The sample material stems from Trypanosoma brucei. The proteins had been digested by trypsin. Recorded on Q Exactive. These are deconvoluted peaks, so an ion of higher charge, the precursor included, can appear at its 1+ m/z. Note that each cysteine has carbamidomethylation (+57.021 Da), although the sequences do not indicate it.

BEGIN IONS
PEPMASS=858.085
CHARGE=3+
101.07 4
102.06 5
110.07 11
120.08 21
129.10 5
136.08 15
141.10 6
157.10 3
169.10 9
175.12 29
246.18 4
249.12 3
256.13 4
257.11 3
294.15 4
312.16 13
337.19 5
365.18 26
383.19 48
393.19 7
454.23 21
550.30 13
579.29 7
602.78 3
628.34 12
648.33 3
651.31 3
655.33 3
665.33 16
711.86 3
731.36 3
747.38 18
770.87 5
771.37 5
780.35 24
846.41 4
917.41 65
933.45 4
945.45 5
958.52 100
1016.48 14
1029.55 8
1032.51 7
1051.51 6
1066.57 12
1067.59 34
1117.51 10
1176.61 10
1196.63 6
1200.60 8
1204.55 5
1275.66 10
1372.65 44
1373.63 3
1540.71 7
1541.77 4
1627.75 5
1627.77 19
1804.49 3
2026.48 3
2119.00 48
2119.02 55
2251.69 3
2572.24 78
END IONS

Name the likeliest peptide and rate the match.
(-17.03)-QLSAAPASHVSPAPVSTAHDDFLDR
ID confidence: 0.99

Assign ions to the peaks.
2572.24 precursor, 917.41 y7, 2119.02 y20, 383.19 b4, 1372.65 y12, 175.12 y1, 365.18 b4-18, 780.35 y6, 454.23 b5, 120.08 immonium F, 1627.77 y15, 665.33 y5, 550.30 y4, 312.16 b3, 110.07 immonium H, 169.10 AP internal, 1200.60 b13, 393.19 PASH internal, 579.29 PASHVS internal, 1032.51 b11, 1051.51 y20-17(2+), 141.10 AP-28 internal, 771.37 y14(2+)+i, 770.87 y14(2+), 945.45 b20-18(2+), 294.15 b3-18, 101.07 immonium Q, 256.13 PAS internal, 846.41 b9